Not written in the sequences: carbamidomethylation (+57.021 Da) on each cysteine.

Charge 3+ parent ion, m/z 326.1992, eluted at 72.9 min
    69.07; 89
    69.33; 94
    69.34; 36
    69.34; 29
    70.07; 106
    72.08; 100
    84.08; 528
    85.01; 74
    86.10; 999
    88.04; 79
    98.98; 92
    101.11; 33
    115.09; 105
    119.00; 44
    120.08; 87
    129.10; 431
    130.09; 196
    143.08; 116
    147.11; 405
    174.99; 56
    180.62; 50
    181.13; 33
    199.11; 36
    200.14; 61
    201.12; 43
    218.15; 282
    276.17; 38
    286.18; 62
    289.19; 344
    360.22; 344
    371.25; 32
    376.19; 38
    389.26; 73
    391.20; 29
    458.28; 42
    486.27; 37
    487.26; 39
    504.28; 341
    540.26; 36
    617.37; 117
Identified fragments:
mz,ion
84.08,imm(K-NH3)
86.10,imm(L/I)
88.04,imm(D)
101.11,a1
115.09,AA-CO internal
120.08,imm(F)
129.10,y1-H2O
130.09,y1-NH3
143.08,AA internal
147.11,y1
180.62,y4 2+
200.14,y2-H2O
201.12,y2-NH3
218.15,y2
276.17,b2
289.19,y3
360.22,y4
371.25,b3-H2O
376.19,FID internal
389.26,b3
486.27,b4-H2O
504.28,b4
617.37,b5
Peptide candidates:
1. KFIDIAAAK 0.99
Modifications: none; Calculated monoisotopic mass: 975.5753 Da; Mass error: +0.5 ppm; Intensity explained: 83%; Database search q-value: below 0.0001; Source protein: DnaJ homolog subfamily C member 3 (Dnajc3, Q91YW3); Position in protein: 438-446; Residues the ladder does not order: K1-F2

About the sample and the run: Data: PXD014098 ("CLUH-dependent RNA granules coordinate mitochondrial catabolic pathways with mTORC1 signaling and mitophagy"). This sample is of Mus musculus origin. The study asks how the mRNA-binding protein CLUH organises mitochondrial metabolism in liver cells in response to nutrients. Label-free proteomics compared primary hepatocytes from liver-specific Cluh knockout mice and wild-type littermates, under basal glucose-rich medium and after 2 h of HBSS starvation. Enzymatic digestion was performed using trypsin. Instrument = Q Exactive; fragmentation = HCD.